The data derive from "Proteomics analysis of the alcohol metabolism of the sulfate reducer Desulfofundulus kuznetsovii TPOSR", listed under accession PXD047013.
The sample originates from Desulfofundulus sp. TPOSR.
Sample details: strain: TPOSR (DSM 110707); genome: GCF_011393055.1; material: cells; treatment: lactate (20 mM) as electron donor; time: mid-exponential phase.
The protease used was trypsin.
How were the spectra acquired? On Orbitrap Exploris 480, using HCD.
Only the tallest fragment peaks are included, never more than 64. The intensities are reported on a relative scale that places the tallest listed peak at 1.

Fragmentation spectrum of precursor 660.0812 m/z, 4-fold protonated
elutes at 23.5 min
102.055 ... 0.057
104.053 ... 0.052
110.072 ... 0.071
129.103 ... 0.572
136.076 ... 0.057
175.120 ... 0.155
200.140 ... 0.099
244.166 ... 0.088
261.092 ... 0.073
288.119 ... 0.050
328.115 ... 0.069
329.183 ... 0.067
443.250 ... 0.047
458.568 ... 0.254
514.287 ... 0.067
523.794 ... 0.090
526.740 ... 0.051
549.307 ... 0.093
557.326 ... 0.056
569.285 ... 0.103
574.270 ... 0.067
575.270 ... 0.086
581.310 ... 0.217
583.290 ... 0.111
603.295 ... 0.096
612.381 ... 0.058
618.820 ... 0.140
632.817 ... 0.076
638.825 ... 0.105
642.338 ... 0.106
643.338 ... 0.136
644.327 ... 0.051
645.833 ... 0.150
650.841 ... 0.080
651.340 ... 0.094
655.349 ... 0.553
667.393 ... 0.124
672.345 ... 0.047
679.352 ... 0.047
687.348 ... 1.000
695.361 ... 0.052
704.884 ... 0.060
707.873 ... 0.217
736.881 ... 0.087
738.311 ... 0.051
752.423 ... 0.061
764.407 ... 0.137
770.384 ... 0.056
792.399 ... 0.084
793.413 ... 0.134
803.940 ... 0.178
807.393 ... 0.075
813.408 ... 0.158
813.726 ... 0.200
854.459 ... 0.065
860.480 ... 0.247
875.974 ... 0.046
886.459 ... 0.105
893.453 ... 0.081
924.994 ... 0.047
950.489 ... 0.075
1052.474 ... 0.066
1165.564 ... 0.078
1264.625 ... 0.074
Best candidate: AKEYMDKGELVPDDVVVGM(+15.99)VRDR (prob. 0.99)
Modified residues: oxidation on M19; Chemical formula: C112H185N31O38S2; Calculated mass: 2636.2938 Da; Share of listed intensity explained: 52%; From protein: Adenylate kinase (adk, A0A1M6DJV5); Protein positions: 49-71; Residues the ladder does not order: A1-K2, Y4-M5, G8-E9, V15-D22
Peaks accounted for: imm E 102.055, imm M 104.053, imm Y 136.076, y1 175.120, b2 200.140, int(PDD) 328.115, b3 329.183, y12(3+) 458.568, y9(2+) 523.794, b9(2+) 526.740, y10-64(2+) 549.307, b10-18(2+) 574.270, y10(2+) 581.310, b10(2+) 583.290, b11(2+) 632.817, y11(2+) 638.825, y12-64(2+) 655.349, y18(3+) 672.345, y12(2+) 687.348, y13-64(2+) 704.884, y13(2+) 736.881, b6 738.311, y20(3+) 770.384, y14(2+) 793.413, y21(3+) 813.408, y16-64(2+) 854.459, y16(2+) 886.459, b9 1052.474, b10 1165.564, b11 1264.625